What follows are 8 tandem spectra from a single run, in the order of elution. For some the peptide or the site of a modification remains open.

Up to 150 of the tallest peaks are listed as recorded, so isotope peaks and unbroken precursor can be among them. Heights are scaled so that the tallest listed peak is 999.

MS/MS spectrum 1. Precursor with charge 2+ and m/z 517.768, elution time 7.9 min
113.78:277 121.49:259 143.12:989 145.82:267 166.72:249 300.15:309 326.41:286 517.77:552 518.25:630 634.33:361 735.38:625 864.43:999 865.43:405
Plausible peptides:
  GIETEAMKR 0.90
Monoisotopic mass: 1033.5226 Da | Bond coverage: 3 of 8 | From protein: Phosphomethylpyrimidine synthase (thiC, A0A4P9C6L4)
Marked peaks:
y5: 634.33
y6: 735.38
y7: 864.43
b3: 300.15
a2: 143.12
y7+i: 865.43

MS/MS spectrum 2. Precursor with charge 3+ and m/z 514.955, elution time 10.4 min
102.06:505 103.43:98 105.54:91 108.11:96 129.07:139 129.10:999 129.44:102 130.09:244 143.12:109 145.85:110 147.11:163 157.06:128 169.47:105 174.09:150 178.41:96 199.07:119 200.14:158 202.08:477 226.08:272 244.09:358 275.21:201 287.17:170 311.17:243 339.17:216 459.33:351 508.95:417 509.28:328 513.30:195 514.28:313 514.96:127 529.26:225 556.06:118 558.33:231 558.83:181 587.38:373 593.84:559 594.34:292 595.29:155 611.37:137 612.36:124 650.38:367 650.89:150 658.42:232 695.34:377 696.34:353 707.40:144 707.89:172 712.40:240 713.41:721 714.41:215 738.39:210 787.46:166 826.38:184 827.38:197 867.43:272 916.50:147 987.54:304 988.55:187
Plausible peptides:
  ENIAKAEEAQALKK 0.99
Monoisotopic mass: 1541.8413 Da | Bond coverage: 12 of 13 | From protein: Large ribosomal subunit protein bL9 (rplI, A0A4V1GM67)
Marked peaks:
y1: 147.11
y2: 275.21
y4: 459.33
y5: 587.38
y6: 658.42
y7: 787.46
y8: 916.50
y9: 987.54
y10^2: 558.33
y11^2: 593.84
y12^2: 650.38
y13^2: 707.40
b2: 244.09
y1-H2O: 129.10
y1-NH3: 130.09
b2-H2O: 226.08
b3-H2O: 339.17
b7-H2O: 738.39
b8-H2O: 867.43
a1: 102.06
parent-H2O^3: 508.95
int. AK: 200.14
parent-H2O^3+i: 509.28
y10^2+i: 558.83
y11^2+i: 594.34
y9+i: 988.55

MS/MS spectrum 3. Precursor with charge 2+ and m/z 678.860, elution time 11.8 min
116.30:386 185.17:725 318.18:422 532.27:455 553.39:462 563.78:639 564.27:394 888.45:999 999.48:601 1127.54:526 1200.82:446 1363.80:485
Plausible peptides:
  LVQQGGIEVDGNK 0.90
Monoisotopic mass: 1355.7045 Da | Bond coverage: 3 of 12 | From protein: Tyrosine--tRNA ligase (tyrS, A0A4P9C8D3)
Marked peaks:
y3: 318.18
y5: 532.27
y9: 888.45
y10-NH3: 999.48
y11-NH3: 1127.54
y11-H2O^2: 563.78
a2: 185.17

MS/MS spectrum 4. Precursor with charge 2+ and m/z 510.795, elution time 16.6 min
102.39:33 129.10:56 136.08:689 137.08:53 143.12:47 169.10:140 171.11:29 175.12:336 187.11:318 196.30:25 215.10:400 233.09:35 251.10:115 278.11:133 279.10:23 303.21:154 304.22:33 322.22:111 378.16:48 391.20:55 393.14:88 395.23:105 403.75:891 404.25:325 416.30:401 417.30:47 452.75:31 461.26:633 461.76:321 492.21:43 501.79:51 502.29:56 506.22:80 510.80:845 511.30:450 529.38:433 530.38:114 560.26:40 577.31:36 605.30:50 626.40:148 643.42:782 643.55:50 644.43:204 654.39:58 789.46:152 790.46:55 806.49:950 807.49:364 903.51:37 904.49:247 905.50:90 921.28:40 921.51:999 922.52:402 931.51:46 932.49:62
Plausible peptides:
  VDYNLLKR 0.99
Monoisotopic mass: 1019.5764 Da | Bond coverage: 7 of 7 | From protein: Formate--tetrahydrofolate ligase (fhs, A0A4P9C900)
Marked peaks:
y1: 175.12
y2: 303.21
y3: 416.30
y4: 529.38
y5: 643.42
y5^2: 322.22
y6: 806.49
y6^2: 403.75
y7: 921.51
y7^2: 461.26
b2: 215.10
b3: 378.16
b4: 492.21
b5: 605.30
y5-NH3: 626.40
y6-NH3: 789.46
y6-NH3^2: 395.23
y7-NH3: 904.49
y7-NH3^2: 452.75
a2: 187.11
parent-H2O^2: 501.79
parent^2: 510.80
int. YN: 278.11
int. YNL: 391.20
int. DYN: 393.14
int. DYNL: 506.22
imm. Y: 136.08
imm. Y+i: 137.08
y2+i: 304.22
y6^2+i: 404.25
y3+i: 417.30
y7^2+i: 461.76
parent-H2O^2+i: 502.29
parent^2+i: 511.30
y4+i: 530.38
y5+i: 644.43
y6-NH3+i: 790.46
y6+i: 807.49
y7-NH3+i: 905.50
y7+i: 922.52

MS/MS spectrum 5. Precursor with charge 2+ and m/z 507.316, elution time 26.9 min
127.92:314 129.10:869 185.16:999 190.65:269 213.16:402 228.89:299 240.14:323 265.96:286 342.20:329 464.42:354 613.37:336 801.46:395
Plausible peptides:
  LVEIVEKAL 0.90
Monoisotopic mass: 1012.6168 Da | Bond coverage: 2 of 8 | From protein: Small ribosomal subunit protein uS17 (rpsQ, A0A4P9C8B3)
Marked peaks:
y7: 801.46
b2: 213.16
b3: 342.20
a2: 185.16

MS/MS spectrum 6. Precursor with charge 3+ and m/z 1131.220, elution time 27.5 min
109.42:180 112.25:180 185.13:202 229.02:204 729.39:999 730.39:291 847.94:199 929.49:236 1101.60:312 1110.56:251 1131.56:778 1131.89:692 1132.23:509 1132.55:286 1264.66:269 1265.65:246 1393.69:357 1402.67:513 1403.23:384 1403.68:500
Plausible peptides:
  ALEM[+15.9949]KPLETQENQVANWEYATTVPVKDDR 0.60
  none of these 0.40
Marked peaks:
y6: 729.39
y8: 929.49
y10: 1101.60
y11: 1264.66
y12: 1393.69
b2: 185.13
y6+i: 730.39

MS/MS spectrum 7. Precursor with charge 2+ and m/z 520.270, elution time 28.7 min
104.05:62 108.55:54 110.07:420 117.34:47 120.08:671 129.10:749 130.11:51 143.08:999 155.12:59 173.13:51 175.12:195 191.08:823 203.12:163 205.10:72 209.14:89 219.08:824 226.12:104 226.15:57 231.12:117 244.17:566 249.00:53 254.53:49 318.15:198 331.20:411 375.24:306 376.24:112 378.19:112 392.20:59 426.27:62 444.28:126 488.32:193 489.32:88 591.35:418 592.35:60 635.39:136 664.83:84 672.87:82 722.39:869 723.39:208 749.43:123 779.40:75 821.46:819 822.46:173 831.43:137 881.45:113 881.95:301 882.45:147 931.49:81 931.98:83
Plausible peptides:
  SMVMFLSPK 0.99
Monoisotopic mass: 1038.5242 Da | Bond coverage: 6 of 8 | From protein: Translation initiation factor IF-3 (infC, A0A4P9C753)
Marked peaks:
y2: 244.17
y3: 331.20
y4: 444.28
y5: 591.35
y6: 722.39
y7: 821.46
b2: 219.08
b3: 318.15
y1-H2O: 129.10
y2-H2O: 226.15
y4-H2O: 426.27
a2: 191.08
int. MV-CO: 203.12
int. MV: 231.12
int. VMF: 378.19
int. MFL: 392.20
imm. M: 104.05
imm. F: 120.08
y1-H2O+i: 130.11
y5+i: 592.35
y6+i: 723.39
y7+i: 822.46
Probably mixed in: IKEPQHVTMADRPGHFNFISLR, charge 5, m/z 519.47; its peaks: y1 175.12, y3 375.24, y4 488.32, y5 635.39, y6 749.43

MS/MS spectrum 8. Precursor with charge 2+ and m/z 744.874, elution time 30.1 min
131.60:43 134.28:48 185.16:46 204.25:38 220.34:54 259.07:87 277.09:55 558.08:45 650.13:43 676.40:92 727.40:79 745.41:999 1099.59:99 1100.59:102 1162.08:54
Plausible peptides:
  EM[+15.9949]IPYYPLGVYK 0.90
Monoisotopic mass: 1487.7370 Da | Bond coverage: 3 of 11 | From protein: 2-oxoglutarate oxidoreductase (CPZ25_019425, A0A4V1GMI4)
Marked peaks:
y6: 676.40
y9: 1099.59
b2: 277.09
b2-H2O: 259.07
y9+i: 1100.59

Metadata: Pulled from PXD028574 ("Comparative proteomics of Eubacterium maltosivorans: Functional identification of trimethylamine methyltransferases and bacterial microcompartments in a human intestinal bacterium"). Species of origin: Eubacterium maltosivorans. The sample: material: cells; medium: basal medium with 2.5 g/L peptone and 2.5 g/L yeast extract; treatment: carnitine; dose: 20 mM; time: late exponential phase. Protease used: trypsin. The instrument in this experiment was Orbitrap Exploris 480; ions were fragmented by HCD.